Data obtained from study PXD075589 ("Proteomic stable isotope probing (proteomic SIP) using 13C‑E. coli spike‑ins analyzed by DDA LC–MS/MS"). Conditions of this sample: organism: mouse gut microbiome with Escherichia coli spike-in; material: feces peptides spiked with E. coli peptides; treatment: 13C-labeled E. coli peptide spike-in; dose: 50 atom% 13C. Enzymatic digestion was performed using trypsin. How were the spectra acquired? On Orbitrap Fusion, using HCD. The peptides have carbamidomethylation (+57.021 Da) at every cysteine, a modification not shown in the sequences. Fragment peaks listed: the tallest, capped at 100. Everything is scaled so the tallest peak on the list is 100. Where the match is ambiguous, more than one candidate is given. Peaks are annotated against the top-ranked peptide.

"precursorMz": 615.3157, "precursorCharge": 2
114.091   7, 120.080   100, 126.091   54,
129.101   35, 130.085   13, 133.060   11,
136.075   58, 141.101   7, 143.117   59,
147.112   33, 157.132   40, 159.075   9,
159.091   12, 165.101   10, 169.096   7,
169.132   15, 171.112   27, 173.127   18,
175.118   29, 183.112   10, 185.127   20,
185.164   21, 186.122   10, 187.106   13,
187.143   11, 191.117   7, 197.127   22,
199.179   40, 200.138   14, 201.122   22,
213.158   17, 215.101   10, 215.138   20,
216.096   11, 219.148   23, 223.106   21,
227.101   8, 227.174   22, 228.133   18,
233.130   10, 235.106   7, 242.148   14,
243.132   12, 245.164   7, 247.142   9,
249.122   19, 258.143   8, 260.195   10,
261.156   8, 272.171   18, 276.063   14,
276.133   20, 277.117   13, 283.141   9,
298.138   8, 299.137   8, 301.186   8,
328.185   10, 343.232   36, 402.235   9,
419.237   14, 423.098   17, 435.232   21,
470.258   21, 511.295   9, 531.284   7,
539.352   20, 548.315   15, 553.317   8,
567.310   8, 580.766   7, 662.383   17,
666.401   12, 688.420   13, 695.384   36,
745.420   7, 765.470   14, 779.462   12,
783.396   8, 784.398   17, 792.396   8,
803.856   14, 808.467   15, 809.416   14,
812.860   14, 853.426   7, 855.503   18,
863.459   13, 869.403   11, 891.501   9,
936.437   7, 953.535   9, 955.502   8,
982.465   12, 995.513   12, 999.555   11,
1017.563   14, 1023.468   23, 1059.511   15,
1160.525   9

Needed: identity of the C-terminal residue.
K = lysine.

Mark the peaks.
147.112 (y1), 301.186 (y3), 402.235 (y4), 662.383 (y6), 809.416 (y7), 1059.511 (y9), 171.112 (b2), 258.143 (b3), 129.101 (y1-H2O), 130.085 (y1-NH3), 745.420 (y7-CH4SO), 792.396 (y7-NH3), 995.513 (y9-CH4SO), 143.117 (a2), 120.080 (imm F), 136.075 (imm Y)

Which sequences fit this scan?
GISYM(ox)FLTGPK - 99%

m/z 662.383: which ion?
The ion y6 gives the peak at m/z 662.383; it corresponds to the last 6 residues (FLTGPK), charge 1+.